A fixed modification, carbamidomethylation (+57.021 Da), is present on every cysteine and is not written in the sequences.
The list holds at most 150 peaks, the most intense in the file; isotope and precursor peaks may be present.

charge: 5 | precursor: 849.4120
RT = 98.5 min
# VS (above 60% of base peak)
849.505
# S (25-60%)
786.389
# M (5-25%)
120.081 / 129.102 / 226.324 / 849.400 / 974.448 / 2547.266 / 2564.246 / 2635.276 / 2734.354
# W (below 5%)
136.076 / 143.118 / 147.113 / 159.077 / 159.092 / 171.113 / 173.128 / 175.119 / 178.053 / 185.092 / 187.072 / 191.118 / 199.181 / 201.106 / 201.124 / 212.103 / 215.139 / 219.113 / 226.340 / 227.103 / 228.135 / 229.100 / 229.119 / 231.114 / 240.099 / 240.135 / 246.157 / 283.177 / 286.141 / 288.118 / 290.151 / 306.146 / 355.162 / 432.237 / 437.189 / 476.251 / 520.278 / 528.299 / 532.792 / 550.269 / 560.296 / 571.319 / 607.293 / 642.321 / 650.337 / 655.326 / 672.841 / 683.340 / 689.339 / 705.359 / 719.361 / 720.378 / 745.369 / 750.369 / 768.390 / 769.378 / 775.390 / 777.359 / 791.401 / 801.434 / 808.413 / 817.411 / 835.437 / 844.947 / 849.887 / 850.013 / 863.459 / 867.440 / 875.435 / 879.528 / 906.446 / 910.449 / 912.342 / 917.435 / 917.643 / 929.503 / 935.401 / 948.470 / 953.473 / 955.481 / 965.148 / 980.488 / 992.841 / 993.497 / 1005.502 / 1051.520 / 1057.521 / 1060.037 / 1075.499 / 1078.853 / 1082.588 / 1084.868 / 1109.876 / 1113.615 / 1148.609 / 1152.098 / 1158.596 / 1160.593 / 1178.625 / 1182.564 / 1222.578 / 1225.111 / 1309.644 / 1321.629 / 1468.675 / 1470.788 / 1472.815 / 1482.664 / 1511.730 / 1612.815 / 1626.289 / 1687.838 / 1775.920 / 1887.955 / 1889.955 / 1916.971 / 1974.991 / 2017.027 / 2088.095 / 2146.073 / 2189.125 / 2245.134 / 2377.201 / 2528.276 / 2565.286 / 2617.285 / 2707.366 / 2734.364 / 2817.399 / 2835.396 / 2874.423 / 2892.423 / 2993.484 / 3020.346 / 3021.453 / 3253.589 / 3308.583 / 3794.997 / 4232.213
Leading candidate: EKERPEISLPSDFEHTIHVGFDAVTGEFTGMPEQWAR
How sure: 90%
Theoretical neutral mass: 4242.0117 Da
Mass error: +2.8 ppm
Protein's organism: Rattus norvegicus
Measured neutral mass: 4242.024 Da
Residues whose order the peaks leave open: E1-E6, I7-L9, P10-T16, I17-H18, G20-F21
Matched peaks: 175.119 = y1; 246.157 = y2; 432.237 = y3; 560.296 = y4; 689.339 = y5; 786.389 = y6; 917.435 = y7; 974.448 = y8; 1075.499 = y9; 1222.578 = y10; 769.378 = b6; 1082.588 = b9; 948.470 = b16++; 2146.073 = b18; 2245.134 = b19; 1225.111 = b21++; 2564.246 = b22; 2635.276 = b23; 2734.354 = b24; 2835.396 = b25; 2892.423 = b26; 3021.453 = b27; 768.390 = y6-H2O; 240.135 = b2-H2O; 185.092 = b3-H2O++; 476.251 = b8-H2O++; 532.792 = b9-H2O++; 1511.730 = b13-NH3; 2617.285 = b23-H2O; 1309.644 = b23-NH3++; 2817.399 = b25-H2O; 2874.423 = b26-H2O; 1626.289 = b29-H2O++; 3308.583 = b30-H2O; 2993.484 = a27; 143.118 = int. AV-CO; 159.077 = int. TG; 171.113 = int. AV; 173.128 = int. IS-CO; 187.072 = int. DA; 201.106 = int. MP-CO; 201.124 = int. IS; 215.139 = int. TI; 227.103 = int. PE; 229.100 = int. MP; 286.141 = int. DAV; 288.118 = int. TGE; 306.146 = int. FTG; 355.162 = int. PEQ; 437.189 = int. FTGM; 120.081 = imm(F); 159.092 = imm(W)

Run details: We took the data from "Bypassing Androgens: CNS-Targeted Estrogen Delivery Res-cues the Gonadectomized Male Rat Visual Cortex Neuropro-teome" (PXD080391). This one is from Rattus norvegicus. The sample: strain: Brown Norway; material: visual cortex; treatment: orchiectomy. The peptides come from proteins digested with trypsin. The mass spectrometer used for acquisition was Orbitrap Exploris 480.